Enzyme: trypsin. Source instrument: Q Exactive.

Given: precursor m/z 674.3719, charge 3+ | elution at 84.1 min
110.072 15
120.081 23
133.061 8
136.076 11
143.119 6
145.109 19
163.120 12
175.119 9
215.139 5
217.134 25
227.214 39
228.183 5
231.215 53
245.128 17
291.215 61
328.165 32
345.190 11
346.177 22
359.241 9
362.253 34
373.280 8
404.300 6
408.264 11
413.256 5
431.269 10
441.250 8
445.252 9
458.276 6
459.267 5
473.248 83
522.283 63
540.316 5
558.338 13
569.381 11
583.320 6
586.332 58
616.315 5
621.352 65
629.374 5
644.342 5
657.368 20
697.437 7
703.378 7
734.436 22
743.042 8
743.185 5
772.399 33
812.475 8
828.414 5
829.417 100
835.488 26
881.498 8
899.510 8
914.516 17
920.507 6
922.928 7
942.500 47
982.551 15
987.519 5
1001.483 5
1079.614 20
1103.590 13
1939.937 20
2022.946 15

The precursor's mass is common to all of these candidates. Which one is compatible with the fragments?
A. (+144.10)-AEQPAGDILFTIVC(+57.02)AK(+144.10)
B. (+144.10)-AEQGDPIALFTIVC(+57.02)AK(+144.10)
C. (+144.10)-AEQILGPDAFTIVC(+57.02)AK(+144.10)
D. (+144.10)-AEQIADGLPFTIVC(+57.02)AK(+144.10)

D, sequence (+144.10)-AEQIADGLPFTIVC(+57.02)AK(+144.10).

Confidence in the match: firm, 99%
Peak annotations: 829.42 (b7), 473.25 (b3), 621.35 (y4), 522.28 (y3), 291.22 (y1), 586.33 (b4), 942.50 (b8), 362.25 (y2), 772.40 (b6), 328.17 (int PFT-H2O), 835.49 (y6), 217.13 (int PF-CO), 120.08 (F immonium), 734.44 (y5), 346.18 (int PFT), 657.37 (b5), 1079.61 (y8), 145.11 (intact tag), 245.13 (int PF), 982.55 (y7), 558.34 (a4), 345.19 (b2), 445.25 (a3), 215.14 (int TI), 629.37 (a5)